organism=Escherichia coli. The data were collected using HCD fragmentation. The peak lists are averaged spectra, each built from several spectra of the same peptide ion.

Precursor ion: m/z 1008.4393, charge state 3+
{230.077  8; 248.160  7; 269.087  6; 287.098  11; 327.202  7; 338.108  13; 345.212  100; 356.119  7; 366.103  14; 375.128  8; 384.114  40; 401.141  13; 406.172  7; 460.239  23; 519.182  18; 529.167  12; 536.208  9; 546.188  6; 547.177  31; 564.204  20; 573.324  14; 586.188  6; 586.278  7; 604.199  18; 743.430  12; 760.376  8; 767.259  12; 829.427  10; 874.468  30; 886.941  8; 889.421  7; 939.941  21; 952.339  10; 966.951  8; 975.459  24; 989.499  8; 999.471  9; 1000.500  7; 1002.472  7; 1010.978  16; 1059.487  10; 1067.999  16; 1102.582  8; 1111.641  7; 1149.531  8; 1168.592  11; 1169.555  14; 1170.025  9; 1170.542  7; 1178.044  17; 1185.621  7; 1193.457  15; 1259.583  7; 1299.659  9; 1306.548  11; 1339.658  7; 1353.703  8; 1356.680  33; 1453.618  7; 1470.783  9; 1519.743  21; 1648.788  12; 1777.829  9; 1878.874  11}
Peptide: GGDGNYGYNAATEEYGNM[+57.0215]IDMGILDPTK (prob. 0.75); or GGDGNYGYNAATE[+57.0215]EYGNMIDMGILDPTK (prob. 0.05); or GGDGNYGYNAATEE[+57.0215]YGNMIDMGILDPTK (prob. 0.05)
The doubt is over which residue is modified.
Source protein: Chaperonin GroEL (groEL, P0A6F5); Position in protein: 471-498; Organism: Escherichia coli
Assignments, assuming the first:
- y2, 248.160
- y3, 345.212
- y4, 460.239
- y5, 573.324
- y7, 743.430
- y8, 874.468
- y9, 989.499
- y10, 1102.582
- b3, 230.077
- b4, 287.098
- b5, 401.141
- b6, 564.204
- y3-H2O, 327.202
- b4-H2O, 269.087
- b5-NH3, 384.114
- b6-H2O, 546.188
- b6-NH3, 547.177
- b7-NH3, 604.199
- b8-NH3, 767.259
- b10-NH3, 952.339
- a6, 536.208
- internal-GYNA, 406.172